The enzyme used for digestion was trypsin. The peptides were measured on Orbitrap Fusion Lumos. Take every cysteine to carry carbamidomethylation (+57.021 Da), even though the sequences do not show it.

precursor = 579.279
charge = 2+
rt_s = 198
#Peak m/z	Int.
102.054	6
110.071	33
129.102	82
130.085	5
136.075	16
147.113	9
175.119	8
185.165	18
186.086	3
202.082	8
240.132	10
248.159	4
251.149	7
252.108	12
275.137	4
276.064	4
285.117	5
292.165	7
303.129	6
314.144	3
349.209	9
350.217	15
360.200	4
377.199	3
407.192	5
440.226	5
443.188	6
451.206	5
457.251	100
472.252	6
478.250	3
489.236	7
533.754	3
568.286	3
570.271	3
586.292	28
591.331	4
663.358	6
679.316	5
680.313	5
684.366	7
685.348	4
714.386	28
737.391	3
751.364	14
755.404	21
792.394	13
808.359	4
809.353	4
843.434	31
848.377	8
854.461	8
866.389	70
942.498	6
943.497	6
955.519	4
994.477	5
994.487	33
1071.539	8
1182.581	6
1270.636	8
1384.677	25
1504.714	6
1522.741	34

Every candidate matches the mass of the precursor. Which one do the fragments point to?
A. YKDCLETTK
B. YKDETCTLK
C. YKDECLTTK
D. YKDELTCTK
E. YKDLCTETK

The answer is YKDCLETTK, option A. Matched fragment ions of the b and y series: 12 for A, 6 for B, 9 for C, 7 for D and 10 for E.

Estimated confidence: very strong
Annotation: 102.054 immonium E | 129.102 y1-H2O | 130.085 y1-NH3 | 136.075 immonium Y | 147.113 y1 | 248.159 y2 | 275.137 b2-NH3 | 292.165 b2 | 349.209 y3 | 407.192 b3 | 478.250 y4 | 489.236 y8-NH3 2+ | 570.271 parent-H2O 2+ | 591.331 y5 | 680.313 b5 | 751.364 y6 | 809.353 b6 | 848.377 y7-H2O | 866.389 y7 | 994.487 y8
Probably co-isolated: VLHNAQEVEKEPGQR [z=3] - 175.119 y1 | 350.217 b3 | 360.200 y3 | 457.251 y4 | 586.292 y5 | 663.358 b6 | 714.386 y6 | 792.394 b7 | 843.434 y7 | 942.498 y8 | 1071.539 y9 | 1270.636 y11 | 1384.677 y12